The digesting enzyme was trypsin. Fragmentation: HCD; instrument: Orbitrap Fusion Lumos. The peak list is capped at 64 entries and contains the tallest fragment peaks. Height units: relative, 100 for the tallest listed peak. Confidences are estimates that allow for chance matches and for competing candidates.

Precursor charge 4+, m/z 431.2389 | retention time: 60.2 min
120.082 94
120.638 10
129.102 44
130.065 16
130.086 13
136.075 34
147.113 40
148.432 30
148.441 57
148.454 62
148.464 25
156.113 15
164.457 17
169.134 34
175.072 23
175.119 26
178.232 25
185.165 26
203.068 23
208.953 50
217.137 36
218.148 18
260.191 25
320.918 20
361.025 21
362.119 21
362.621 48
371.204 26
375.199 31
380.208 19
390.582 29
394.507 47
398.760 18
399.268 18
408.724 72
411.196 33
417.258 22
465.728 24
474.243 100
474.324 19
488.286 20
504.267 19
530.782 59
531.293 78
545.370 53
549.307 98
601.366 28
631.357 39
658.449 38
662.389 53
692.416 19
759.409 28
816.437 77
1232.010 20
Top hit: KGISYLLMGQVDKNR
Confidence: 90%
Molecular formula: C75H128N22O22S
Theoretical neutral mass: 1720.9294 Da
Precursor error: -1.7 ppm
Intensity explained: 39%
Precursor neutral mass: 1720.926 Da
Order not fixed by the main ion series: K1-Y5, V11-D12, K13-N14
Fragment assignments:
immonium Y	136.075
y1	175.119
y6-H2O 2+	371.204
y6 2+	380.208
y7 2+	408.724
y3	417.258
y8-NH3 2+	465.728
y8 2+	474.243
y9 2+	530.782
b5-H2O	531.293
b5	549.307
y5	631.357
b6	662.389
y6	759.409
y7	816.437
Further peaks fit a co-eluting peptide: NLHTLILINNK, 3+, precursor 431.60. Ions: y1 147.113, y3 375.199, y4 488.286, y5 601.366, b6 692.416